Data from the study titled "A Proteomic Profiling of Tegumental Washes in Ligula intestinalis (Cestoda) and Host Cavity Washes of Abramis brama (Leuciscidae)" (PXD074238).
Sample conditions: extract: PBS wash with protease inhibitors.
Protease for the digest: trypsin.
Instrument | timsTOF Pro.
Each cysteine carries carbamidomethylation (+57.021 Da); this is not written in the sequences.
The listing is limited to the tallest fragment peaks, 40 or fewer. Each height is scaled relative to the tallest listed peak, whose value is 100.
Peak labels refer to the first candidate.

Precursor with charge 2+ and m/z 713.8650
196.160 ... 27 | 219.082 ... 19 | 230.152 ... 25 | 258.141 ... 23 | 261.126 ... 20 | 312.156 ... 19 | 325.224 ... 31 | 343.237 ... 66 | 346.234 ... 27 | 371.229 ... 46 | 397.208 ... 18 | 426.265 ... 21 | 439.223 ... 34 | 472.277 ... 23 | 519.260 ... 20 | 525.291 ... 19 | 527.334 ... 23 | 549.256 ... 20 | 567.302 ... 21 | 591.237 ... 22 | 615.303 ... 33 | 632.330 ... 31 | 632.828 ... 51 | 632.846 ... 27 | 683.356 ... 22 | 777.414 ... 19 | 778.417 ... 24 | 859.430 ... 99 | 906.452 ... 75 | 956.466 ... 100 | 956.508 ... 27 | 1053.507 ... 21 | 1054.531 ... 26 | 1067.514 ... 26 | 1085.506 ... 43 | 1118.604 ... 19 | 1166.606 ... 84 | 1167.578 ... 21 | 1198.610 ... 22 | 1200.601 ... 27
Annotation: b2 261.126, y11++ 632.330, y7 777.414, y8 906.452, y9 1053.507, y10 1166.606
Possible peptides:
* YPIFEGQETSKK - very likely, 90%
Formula: C65H99N15O21
Calculated monoisotopic mass: 1425.7140 Da
Precursor mass error: +1.0 ppm
Matched intensity: 19%
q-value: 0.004
Neutral mass: 1425.715 Da